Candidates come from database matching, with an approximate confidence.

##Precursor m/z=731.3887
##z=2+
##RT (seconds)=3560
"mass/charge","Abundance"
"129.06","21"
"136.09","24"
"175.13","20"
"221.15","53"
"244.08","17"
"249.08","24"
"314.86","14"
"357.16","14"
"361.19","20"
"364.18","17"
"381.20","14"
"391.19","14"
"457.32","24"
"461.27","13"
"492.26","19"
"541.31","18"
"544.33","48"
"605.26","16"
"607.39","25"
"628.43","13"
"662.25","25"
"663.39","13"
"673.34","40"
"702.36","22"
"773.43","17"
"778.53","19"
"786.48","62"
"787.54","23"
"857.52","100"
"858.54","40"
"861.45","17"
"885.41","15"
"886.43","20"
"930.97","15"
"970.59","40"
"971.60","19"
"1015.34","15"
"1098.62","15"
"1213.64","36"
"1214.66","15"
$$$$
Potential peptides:
#1 TFDQLALESPKGR: firm
PTMs: none
Mass error: +0.3 ppm
Bonds covered: 9 of 12
Specificity: one end was not made by the enzyme
Order taken from the database: T1-F2, P10-G12
Labelled peaks: [(175.13, "y1"), (221.15, "a2"), (249.08, "b2"), (364.18, "b3"), (457.32, "y4"), (492.26, "b4"), (544.33, "y5"), (605.26, "b5"), (607.39, "y11^2"), (673.34, "y6"), (786.48, "y7"), (787.54, "y7+i"), (857.52, "y8"), (858.54, "y8+i"), (970.59, "y9"), (971.60, "y9+i"), (1098.62, "y10"), (1213.64, "y11"), (1214.66, "y11+i")]

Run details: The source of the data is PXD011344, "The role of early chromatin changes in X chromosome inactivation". Origin (species): Mus musculus. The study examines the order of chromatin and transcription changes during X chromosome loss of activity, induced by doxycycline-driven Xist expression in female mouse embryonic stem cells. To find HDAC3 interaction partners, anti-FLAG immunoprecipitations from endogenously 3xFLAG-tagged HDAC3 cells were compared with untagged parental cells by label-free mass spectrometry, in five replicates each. Sample conditions: strain: TX1072 female embryonic stem cell line or derived clone; material: embryonic stem cell nuclear extract; extract: anti-FLAG immunoprecipitation, on-bead digest. Digestion enzyme: trypsin. The instrument was Orbitrap Fusion, and the fragmentation method was HCD. Low-resolution MS/MS; allow 0.5 m/z on fragment masses.